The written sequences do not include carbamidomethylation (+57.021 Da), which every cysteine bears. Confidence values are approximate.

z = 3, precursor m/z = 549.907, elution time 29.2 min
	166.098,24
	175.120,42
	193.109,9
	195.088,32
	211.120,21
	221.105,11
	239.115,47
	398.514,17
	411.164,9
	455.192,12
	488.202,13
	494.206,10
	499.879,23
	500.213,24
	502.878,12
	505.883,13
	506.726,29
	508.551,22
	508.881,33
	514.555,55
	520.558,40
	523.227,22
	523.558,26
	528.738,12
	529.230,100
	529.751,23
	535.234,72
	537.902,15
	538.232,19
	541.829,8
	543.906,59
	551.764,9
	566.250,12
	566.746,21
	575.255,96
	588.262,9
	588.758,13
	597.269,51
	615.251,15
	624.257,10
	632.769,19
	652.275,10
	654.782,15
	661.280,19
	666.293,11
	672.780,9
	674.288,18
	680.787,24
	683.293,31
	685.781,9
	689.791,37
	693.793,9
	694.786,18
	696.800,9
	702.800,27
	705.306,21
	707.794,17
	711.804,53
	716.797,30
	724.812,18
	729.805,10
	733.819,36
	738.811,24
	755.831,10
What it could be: unknown
Observed mass: 1646.699 Da

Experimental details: Proteolysis: trypsin. Acquired on Orbitrap Exploris 480 with HCD.